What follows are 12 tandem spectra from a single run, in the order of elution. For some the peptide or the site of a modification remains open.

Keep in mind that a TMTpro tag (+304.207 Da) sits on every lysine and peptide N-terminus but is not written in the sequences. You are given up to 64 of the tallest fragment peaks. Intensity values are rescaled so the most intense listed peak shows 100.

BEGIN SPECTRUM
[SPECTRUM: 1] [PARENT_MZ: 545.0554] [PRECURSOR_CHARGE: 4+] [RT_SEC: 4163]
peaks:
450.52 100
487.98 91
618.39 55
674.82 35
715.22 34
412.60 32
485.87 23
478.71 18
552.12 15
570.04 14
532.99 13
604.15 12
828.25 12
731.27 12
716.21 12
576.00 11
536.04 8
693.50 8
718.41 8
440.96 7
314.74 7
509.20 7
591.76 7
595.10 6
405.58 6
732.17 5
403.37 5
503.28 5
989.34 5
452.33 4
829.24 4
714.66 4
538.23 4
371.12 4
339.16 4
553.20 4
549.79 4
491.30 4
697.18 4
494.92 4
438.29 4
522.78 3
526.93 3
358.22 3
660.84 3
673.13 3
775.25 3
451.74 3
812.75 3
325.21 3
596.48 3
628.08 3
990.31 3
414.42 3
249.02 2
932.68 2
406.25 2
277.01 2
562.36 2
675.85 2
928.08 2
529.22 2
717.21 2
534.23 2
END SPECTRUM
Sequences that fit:
* GEHINDQHIIYTK as its M+1 isotope, probability 99%
Peak labels:
ion	m/z
b8 3+	412.60
b9 3+	450.52
b6 2+	485.87
b10 3+	487.98
b7 2+	549.79
y2	552.12
y2 isotope	553.20
b12 3+	576.00
y7 2+	604.15
b8 2+	618.39
b3	628.08
b9 2+	674.82
y3	715.22
y3 isotope	716.21
y9 2+	718.41
b10 2+	731.27
b11 2+	812.75
y4	828.25
y4 isotope	829.24

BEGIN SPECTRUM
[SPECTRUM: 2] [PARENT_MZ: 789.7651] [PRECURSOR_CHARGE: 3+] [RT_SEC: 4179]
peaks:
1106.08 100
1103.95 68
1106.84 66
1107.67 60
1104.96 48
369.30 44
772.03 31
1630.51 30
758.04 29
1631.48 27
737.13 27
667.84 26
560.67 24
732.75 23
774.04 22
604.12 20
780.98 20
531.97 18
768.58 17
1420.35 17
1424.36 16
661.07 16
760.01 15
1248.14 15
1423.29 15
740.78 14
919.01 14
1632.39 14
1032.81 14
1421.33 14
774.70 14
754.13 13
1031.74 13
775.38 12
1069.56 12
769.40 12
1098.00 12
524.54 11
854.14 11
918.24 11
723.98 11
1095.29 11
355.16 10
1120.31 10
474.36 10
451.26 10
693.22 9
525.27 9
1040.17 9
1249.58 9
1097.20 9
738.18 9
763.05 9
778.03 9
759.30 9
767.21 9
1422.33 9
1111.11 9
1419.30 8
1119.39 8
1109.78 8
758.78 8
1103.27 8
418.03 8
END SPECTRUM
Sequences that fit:
* KPITASQEELEENNR as its M+1 isotope, probability 90%
* KPITASQ(+0.98)EELEENNR, probability 5%
Deamidation and a 13C precursor both add about 1 Da.
Peak labels, taking the likeliest candidate:
ion	m/z
b1 2+	369.30
b2 2+	418.03
b3 2+	474.36
b4 2+	524.54
y4	531.97
y5	661.07
b7 2+	667.84
b8 2+	732.75
b1	737.13
b1 isotope	738.18
y13 2+	767.21
y6	774.04
b11 2+	918.24
b5	1119.39
y12	1419.30

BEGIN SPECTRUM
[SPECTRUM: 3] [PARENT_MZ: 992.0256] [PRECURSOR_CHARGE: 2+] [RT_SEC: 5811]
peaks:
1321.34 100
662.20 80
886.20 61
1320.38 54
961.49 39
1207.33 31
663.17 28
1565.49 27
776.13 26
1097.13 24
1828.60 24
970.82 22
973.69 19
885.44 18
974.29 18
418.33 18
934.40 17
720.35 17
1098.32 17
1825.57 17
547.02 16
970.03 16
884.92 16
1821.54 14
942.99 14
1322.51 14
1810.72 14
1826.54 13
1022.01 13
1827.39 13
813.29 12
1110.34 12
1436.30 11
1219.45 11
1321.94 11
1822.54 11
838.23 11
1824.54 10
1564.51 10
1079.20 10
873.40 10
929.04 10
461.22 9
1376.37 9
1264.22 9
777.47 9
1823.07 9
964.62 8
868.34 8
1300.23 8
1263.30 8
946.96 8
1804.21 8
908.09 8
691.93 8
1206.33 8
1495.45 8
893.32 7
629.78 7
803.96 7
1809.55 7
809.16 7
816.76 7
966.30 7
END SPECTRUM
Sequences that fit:
* IEDNPSHPNWIVTR as its M+1 isotope, probability 98%
Peak labels:
ion	m/z
b2	547.02
b3	662.20
b3 isotope	663.17
b4	776.13
b5	873.40
y7	885.44
b7-H2O	1079.20
b7	1097.13
b7 isotope	1098.32
y10	1206.33
y11	1320.38
y13	1564.51

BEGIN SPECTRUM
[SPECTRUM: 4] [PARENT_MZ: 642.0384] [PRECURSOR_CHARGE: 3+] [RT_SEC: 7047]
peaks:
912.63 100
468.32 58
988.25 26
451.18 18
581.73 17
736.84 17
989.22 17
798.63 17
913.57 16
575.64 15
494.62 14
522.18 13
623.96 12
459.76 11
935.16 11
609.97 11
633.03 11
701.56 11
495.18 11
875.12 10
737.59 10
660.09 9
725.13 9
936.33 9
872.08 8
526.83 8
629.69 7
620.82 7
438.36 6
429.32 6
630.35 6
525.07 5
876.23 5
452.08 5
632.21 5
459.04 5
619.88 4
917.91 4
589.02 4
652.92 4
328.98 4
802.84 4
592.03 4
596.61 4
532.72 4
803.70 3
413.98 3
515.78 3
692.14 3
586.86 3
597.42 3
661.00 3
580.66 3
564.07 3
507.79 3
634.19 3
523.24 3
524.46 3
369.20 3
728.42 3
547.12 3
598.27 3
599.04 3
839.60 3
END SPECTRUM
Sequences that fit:
* ELISQLPNSDAK as its M+1 isotope, probability 99%
Peak labels:
ion	m/z
y1	451.18
y1 isotope	452.08
y6 2+	468.32
b6 2+	494.62
y2	522.18
y2 isotope	523.24
b2	547.12
b3	660.09
b3 isotope	661.00
b10 2+	701.56
b11 2+	736.84
b5	875.12
b5 isotope	876.23
y6	935.16
y6 isotope	936.33
b6	988.25
b6 isotope	989.22

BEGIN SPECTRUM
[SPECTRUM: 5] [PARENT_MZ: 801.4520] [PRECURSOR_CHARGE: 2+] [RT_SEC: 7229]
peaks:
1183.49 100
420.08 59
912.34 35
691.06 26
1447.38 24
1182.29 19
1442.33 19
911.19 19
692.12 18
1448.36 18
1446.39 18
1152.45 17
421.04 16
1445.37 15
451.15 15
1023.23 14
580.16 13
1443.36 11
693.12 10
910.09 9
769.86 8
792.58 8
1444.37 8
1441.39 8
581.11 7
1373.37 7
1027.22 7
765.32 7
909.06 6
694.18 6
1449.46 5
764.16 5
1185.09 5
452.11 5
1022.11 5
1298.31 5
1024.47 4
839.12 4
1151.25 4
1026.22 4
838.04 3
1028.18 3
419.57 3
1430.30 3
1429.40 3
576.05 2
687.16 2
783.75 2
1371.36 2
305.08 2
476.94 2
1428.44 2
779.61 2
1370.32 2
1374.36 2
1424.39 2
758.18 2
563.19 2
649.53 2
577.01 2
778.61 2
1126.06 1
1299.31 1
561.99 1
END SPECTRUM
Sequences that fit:
* N(+0.98)GVDFAIEK, probability 99%
Precursor error: -3.9 ppm
Peak labels:
ion	m/z
b1	420.08
b1 isotope	421.04
y1	451.15
y1 isotope	452.11
b2	476.94
b3	576.05
y2	580.16
b4	691.06
y4	764.16
b5	838.04
b6	909.06
y5	911.19
b7	1022.11
y6	1026.22
b8	1151.25
y8	1182.29

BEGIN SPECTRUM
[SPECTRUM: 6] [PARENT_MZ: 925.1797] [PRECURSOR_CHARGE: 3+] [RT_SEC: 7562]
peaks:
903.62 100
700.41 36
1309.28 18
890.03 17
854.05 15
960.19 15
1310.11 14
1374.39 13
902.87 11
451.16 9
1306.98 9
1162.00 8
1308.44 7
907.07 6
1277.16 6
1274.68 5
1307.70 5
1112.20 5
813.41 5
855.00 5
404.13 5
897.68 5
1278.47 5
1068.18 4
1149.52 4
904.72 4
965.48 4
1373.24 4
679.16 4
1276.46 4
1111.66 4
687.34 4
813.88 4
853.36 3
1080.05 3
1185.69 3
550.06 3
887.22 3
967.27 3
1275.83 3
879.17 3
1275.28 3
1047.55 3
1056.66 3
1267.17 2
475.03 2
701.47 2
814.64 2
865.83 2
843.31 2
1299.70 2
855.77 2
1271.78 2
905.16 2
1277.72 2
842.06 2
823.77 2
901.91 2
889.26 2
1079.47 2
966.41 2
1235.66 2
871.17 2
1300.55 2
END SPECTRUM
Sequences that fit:
* VATYDLKPEM(+15.99)SAYEVK as its M+1 isotope, probability 99%
Peak labels:
ion	m/z
b1	404.13
y1	451.16
y9 2+	687.34
b7 2+	700.41
b9 2+	813.41
b5	854.05
b5 isotope	855.00
y10 2+	903.62
y11 2+	960.19
b13 2+	1047.55
b14 2+	1112.20
y14 2+	1149.52
y8	1276.46

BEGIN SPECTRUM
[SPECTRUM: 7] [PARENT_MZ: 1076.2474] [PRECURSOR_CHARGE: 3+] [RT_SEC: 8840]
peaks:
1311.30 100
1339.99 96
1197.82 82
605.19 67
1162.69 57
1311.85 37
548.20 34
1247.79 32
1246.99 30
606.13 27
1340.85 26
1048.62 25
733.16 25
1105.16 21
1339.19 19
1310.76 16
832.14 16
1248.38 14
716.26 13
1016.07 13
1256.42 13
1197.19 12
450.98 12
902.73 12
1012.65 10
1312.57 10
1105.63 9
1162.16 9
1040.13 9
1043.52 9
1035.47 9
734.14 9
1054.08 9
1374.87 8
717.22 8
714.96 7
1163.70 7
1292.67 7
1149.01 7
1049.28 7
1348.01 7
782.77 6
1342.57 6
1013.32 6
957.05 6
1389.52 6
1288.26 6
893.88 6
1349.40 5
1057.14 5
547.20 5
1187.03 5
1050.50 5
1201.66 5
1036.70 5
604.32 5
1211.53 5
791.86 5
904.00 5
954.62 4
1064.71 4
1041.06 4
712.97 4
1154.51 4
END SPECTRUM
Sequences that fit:
* EHAAGDVQIDNQSDQIALLAVQGPK as its M+1 isotope, probability 98%
Peak labels:
ion	m/z
y1	450.98
y2	548.20
y3	605.19
y3 isotope	606.13
y4-NH3	716.26
y4-NH3 isotope	717.22
y4	733.16
y4 isotope	734.14
b12-H2O 2+	782.77
b12 2+	791.86
y5	832.14
b15 2+	957.05
b16 2+	1013.32
y17-H2O 2+ or b17 2+	1048.62
b18 2+	1105.16
b19 2+ or y19-H2O 2+	1162.16
b20 2+	1197.82
b21 2+	1246.99
y22 2+	1292.67
b22 2+	1311.30
a10	1312.57
b23 2+	1339.99

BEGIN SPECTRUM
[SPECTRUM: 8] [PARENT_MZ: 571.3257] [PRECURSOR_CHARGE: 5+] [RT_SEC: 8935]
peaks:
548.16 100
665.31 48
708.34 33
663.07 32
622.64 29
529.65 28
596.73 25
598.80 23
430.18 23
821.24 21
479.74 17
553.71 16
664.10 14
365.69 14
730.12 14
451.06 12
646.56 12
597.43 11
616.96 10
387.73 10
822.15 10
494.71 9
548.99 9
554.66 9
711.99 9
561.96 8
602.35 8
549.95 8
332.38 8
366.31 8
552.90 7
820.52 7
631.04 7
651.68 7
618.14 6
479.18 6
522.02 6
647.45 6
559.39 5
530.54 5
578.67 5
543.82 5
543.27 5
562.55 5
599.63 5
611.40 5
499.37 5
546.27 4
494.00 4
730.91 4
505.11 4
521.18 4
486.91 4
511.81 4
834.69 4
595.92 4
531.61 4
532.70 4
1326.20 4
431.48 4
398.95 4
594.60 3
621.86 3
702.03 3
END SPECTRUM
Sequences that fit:
* LQALEQAEDLPM(+15.99)PKPDK as its M+1 isotope, probability 99%
Peak labels:
ion	m/z
b4 2+	365.69
b5 2+	430.18
y1	451.06
b7 2+	529.65
b2	546.27
y4 2+	548.16
y5 2+	596.73
b3	616.96
b9 2+	651.68
y3	663.07
y3 isotope	664.10
y12 3+	665.31
b10 2+	708.34
b4	730.12
b12-H2O 2+	821.24

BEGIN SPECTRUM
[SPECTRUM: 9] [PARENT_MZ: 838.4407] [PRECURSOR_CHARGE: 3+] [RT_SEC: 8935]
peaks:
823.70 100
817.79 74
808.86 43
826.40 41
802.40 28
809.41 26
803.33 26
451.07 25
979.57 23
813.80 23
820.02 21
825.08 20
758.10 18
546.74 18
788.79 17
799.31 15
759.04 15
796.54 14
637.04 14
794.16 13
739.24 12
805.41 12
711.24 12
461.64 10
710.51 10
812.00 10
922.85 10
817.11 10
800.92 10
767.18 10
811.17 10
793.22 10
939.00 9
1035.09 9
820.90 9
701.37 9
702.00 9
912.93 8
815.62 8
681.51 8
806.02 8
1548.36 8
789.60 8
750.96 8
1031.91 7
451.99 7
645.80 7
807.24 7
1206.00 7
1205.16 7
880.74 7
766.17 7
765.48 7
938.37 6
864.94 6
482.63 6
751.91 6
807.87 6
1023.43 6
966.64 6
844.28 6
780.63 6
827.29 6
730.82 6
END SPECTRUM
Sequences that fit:
* DEFEPIGLNTLNNNGEK as its M+1 isotope, probability 75%
* DEFEPIGLNTLNNN(+0.98)GEK, probability 10%
* DEFEPIGLN(+0.98)TLNNNGEK, probability 10%
* DEFEPIGLNTLN(+0.98)NNGEK, probability 5%
Deamidation and a 13C precursor both add about 1 Da.
Peak labels, taking the likeliest candidate:
ion	m/z
y1	451.07
y1 isotope	451.99
b5 2+	461.64
y7 2+ or b7 2+	546.74
y3	637.04
b10 2+ or y10 2+	710.51
y11 2+	739.24
b11-H2O 2+	758.10
b11 2+	767.18
b4	825.08
y13 2+	844.28
b14 2+	938.37
b15 2+	966.64

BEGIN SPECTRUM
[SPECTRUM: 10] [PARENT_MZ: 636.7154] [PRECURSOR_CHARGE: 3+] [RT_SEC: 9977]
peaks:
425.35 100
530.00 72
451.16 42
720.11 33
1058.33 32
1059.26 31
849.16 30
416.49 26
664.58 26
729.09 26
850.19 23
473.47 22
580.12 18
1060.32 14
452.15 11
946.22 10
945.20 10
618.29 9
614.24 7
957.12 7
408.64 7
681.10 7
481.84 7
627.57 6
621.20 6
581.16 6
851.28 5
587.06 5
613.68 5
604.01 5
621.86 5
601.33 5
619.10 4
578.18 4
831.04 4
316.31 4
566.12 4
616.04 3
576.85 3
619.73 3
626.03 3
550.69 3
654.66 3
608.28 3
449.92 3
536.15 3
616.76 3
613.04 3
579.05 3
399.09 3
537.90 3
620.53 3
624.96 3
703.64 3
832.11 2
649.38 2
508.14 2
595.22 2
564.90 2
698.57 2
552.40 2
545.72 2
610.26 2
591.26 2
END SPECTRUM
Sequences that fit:
* IIDGLEIPATEK as its M+1 isotope, probability 99%
Peak labels:
ion	m/z
y5 2+	425.35
y1	451.16
y1 isotope	452.15
b6 2+	473.47
b7 2+	530.00
y2	580.12
y2 isotope	581.16
a3	618.29
b10 2+	664.58
y3	681.10
b11 2+	729.09
y5	849.16
b6	945.20
b7	1058.33

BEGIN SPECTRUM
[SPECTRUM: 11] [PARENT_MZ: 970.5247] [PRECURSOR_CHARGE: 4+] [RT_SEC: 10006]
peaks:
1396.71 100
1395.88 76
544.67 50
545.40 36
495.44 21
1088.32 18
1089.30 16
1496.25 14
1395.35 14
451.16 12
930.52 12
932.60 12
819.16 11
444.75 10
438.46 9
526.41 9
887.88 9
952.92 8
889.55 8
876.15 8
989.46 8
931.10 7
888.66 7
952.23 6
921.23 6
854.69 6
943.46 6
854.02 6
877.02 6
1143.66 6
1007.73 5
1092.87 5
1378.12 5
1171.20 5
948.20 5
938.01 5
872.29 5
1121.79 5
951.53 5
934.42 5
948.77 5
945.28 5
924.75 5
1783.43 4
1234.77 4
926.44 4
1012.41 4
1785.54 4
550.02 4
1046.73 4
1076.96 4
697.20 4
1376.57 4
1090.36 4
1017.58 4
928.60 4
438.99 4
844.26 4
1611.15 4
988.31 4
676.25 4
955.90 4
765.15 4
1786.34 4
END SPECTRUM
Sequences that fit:
* GTVSAVGLVPDQQESAAAQGTEQAVQYPLQVK as its M+1 isotope, probability 85%
Peak labels:
ion	m/z
b7 2+	438.46
y5 2+	444.75
y1	451.16
b8 2+	495.44
y6 2+	526.41
b9 2+	544.67
y2	550.02
b6	819.16
b7	876.15
b17-H2O 2+	948.77
b8	989.46
b20-H2O 2+	1076.96
b9	1088.32
y23 2+	1395.88
b27 2+	1496.25

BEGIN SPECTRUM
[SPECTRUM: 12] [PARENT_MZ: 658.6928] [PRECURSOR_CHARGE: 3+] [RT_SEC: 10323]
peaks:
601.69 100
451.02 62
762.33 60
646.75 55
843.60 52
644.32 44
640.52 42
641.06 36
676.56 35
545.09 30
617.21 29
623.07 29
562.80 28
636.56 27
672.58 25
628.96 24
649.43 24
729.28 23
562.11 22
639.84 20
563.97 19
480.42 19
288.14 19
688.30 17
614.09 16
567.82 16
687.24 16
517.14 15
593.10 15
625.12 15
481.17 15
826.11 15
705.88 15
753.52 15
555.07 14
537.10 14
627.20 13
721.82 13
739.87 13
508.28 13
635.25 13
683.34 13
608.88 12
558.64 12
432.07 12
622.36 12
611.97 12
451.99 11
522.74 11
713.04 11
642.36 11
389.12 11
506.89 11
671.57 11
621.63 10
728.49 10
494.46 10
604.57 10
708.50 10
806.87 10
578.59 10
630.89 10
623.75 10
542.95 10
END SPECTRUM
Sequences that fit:
* QIEADVYYGIQTLR as its M+1 isotope, probability 80%
* Q(+0.98)IEADVYYGIQTLR, probability 15%
Deamidation and a 13C precursor both add about 1 Da.
Peak labels, taking the likeliest candidate:
ion	m/z
y2	288.14
y3	389.12
y4	517.14
b8 2+	644.32
b9 2+	672.58
y6	687.24
b12 2+	843.60

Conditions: This sample is of Bacillus phage SPO1 origin. Sample conditions: material: phage-infected cell lysate; extract: soluble protein after heat treatment (PISA); multiplexed conditions: buffer control, 3′3′-cGAMP 200 µM, 3′3′-cGG 200 µM; heat gradient 48–58 °C. Cleavage enzyme: trypsin. Spectra were acquired by CID fragmentation; the instrument was Orbitrap Eclipse. Low-resolution MS/MS; allow 0.5 m/z on fragment masses.